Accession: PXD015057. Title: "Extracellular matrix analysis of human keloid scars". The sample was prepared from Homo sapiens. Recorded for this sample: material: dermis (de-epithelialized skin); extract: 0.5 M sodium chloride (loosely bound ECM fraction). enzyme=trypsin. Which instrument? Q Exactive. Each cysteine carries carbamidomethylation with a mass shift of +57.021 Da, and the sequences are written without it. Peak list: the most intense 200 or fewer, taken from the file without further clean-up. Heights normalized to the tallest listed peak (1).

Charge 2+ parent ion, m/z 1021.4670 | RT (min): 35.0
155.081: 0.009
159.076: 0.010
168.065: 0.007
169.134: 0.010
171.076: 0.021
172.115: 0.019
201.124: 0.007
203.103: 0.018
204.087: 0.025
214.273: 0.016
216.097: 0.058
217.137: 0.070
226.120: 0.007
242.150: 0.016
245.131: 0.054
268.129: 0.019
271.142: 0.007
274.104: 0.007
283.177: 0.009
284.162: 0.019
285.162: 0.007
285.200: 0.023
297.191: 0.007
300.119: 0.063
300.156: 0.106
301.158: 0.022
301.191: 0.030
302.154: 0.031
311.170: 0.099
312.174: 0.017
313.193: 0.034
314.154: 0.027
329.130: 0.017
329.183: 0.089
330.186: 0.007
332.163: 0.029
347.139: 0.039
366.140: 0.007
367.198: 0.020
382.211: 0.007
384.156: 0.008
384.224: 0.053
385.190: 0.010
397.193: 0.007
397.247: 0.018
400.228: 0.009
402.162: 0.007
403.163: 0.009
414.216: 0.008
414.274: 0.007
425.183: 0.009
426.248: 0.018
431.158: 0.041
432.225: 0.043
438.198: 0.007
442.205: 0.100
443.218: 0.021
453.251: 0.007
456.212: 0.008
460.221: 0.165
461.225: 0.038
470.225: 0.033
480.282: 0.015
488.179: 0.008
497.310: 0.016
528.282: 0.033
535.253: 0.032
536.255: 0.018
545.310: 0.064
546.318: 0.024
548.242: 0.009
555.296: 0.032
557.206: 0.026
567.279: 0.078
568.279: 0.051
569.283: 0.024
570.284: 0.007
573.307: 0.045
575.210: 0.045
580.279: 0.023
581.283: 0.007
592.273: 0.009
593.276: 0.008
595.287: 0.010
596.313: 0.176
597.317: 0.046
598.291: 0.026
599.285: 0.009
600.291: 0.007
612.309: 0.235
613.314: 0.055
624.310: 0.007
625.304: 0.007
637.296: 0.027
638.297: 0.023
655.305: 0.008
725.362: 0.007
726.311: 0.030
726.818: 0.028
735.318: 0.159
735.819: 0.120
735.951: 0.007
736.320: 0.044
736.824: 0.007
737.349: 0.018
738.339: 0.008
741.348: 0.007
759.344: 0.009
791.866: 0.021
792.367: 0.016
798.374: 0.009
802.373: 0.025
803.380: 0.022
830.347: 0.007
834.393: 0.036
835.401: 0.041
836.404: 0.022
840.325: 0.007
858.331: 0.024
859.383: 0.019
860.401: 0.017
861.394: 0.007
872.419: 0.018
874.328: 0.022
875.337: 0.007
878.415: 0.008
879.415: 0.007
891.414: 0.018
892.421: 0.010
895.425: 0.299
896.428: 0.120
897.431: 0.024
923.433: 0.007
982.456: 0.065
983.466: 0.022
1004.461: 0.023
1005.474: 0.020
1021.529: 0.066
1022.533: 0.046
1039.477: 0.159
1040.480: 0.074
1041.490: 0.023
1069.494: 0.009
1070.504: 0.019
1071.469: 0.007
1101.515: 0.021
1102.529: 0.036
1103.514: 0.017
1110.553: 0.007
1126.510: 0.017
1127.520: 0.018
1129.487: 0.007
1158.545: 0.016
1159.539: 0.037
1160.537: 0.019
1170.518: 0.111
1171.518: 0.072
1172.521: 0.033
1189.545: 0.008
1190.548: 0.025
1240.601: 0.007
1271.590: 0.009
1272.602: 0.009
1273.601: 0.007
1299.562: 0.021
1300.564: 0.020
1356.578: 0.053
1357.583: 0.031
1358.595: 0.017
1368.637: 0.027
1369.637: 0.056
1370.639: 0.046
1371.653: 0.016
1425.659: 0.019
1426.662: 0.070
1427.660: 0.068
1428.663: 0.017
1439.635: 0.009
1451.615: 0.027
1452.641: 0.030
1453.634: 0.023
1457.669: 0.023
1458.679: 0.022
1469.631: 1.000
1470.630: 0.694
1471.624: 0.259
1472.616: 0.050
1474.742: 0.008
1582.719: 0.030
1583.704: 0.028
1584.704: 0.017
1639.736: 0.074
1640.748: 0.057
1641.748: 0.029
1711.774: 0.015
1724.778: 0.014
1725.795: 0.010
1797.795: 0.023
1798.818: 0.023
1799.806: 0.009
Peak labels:
m/z 426.248: y4
m/z 596.313: y6
m/z 725.362: y7
m/z 895.425: y9
m/z 982.456: y10
m/z 1039.477: y11
m/z 1170.518: y12
m/z 1299.562: y13
m/z 1356.578: y14
m/z 1469.631: y15
m/z 735.318: y15++
m/z 1582.719: y16
m/z 791.866: y16++
m/z 1639.736: y17
m/z 1797.795: y19
m/z 245.131: b2
m/z 332.163: b3
m/z 460.221: b5
m/z 573.307: b6
m/z 872.419: b9
m/z 1451.615: y15-H2O
m/z 726.311: y15-H2O++
m/z 314.154: b3-H2O
m/z 385.190: b4-H2O
m/z 555.296: b6-H2O
m/z 217.137: a2
m/z 432.225: a5
m/z 545.310: a6
m/z 155.081: internal-GP
m/z 159.076: internal-SA
m/z 171.076: internal-P[+15.9949]G
m/z 201.124: internal-IS
m/z 216.097: internal-SAG
m/z 242.150: internal-AGL
m/z 268.129: internal-P[+15.9949]GP
m/z 284.162: internal-GLP[+15.9949]
m/z 300.119: internal-P[+15.9949]GE
m/z 329.183: internal-ISAG
m/z 431.158: internal-P[+15.9949]GEM
m/z 488.179: internal-P[+15.9949]GEMG
m/z 575.210: internal-P[+15.9949]GEMGS
m/z 285.162: internal-GLP[+15.9949] M+1
m/z 330.186: internal-ISAG M+1
m/z 461.225: b5 M+1
m/z 546.318: a6 M+1
m/z 597.317: y6 M+1
m/z 726.818: y15-H2O++ M+1
m/z 735.819: y15++ M+1
m/z 736.320: y15++ M+2
m/z 736.824: y15++ M+3
m/z 792.367: y16++ M+1
m/z 896.428: y9 M+1
m/z 897.431: y9 M+2
m/z 983.466: y10 M+1
m/z 1040.480: y11 M+1
m/z 1041.490: y11 M+2
m/z 1171.518: y12 M+1
m/z 1172.521: y12 M+2
m/z 1300.564: y13 M+1
m/z 1357.583: y14 M+1
m/z 1358.595: y14 M+2
m/z 1470.630: y15 M+1
m/z 1471.624: y15 M+2
m/z 1472.616: y15 M+3
m/z 1640.748: y17 M+1
m/z 1641.748: y17 M+2
What it could be:
1) MISAGLP[+15.9949]GEMGSP[+15.9949]GEP[+15.9949]GPPGR	0.60
2) MISAGLP[+15.9949]GEMGSPGEP[+15.9949]GPP[+15.9949]GR	0.05
3) MISAGLP[+15.9949]GEMGSP[+15.9949]GEPGPP[+15.9949]GR	0.05
Positional isomers that this scan does not fully resolve.
Precursor neutral mass: 2040.919 Da